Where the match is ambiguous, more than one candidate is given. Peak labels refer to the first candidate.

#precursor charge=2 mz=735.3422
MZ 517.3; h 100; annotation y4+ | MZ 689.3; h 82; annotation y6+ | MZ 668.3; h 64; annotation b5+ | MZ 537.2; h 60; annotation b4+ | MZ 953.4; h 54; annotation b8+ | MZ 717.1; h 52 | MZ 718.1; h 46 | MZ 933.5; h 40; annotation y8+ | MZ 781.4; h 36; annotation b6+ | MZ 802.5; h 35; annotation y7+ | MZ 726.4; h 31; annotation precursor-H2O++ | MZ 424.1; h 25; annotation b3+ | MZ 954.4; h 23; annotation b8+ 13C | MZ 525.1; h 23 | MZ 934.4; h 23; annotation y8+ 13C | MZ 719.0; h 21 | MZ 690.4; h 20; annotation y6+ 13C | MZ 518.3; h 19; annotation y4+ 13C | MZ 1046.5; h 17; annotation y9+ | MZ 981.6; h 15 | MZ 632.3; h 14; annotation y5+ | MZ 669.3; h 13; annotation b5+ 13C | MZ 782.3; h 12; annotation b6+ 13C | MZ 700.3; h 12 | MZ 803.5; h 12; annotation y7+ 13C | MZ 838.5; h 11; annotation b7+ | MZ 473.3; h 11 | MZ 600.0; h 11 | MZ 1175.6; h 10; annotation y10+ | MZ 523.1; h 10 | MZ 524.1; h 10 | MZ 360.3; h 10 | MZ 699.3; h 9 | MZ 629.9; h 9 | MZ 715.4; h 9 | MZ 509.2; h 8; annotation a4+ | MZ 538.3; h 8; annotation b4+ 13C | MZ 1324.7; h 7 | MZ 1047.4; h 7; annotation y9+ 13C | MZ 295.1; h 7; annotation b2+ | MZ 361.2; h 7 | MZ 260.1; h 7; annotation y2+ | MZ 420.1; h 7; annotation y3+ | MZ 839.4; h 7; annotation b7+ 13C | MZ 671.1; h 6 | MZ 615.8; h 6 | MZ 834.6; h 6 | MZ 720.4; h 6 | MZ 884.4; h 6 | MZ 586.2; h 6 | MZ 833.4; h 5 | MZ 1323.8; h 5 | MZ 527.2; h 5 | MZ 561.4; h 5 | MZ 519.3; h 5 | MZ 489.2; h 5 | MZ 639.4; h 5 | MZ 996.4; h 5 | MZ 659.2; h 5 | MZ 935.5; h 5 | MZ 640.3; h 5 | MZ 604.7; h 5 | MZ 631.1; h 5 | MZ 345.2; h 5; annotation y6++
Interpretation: [+27.9949]-HEELMLGDPC[+57.0215]LK
Confidence: probable, 90%
Formula: C62H100N16O21S2
Explained intensity: 68%
Backbone bonds with an ion: 9 of 11
Measured neutral mass: 1468.670 Da
Residues whose order the peaks leave open: H1-E2, L11-K12

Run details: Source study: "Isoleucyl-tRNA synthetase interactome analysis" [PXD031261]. Organism(s): Homo sapiens. The study maps the interactome of isoleucyl-tRNA synthetase (IARS1/IleRS) to see how it associates with the multi-synthetase complex and other proteins. Flag-tagged wild-type IleRS, a C-terminal-deleted IleRS and the UNE-I domain alone were expressed in HEK293T cells and affinity-purified for mass spectrometry. Sample conditions: strain: HEK293T; material: cells; extract: anti-Flag affinity purification eluate, in-gel tryptic digest. Proteins were subjected to digestion with trypsin. Spectra from Orbitrap Fusion Lumos, fragmentation method CID. MS2 resolution: low (0.5 m/z tolerance).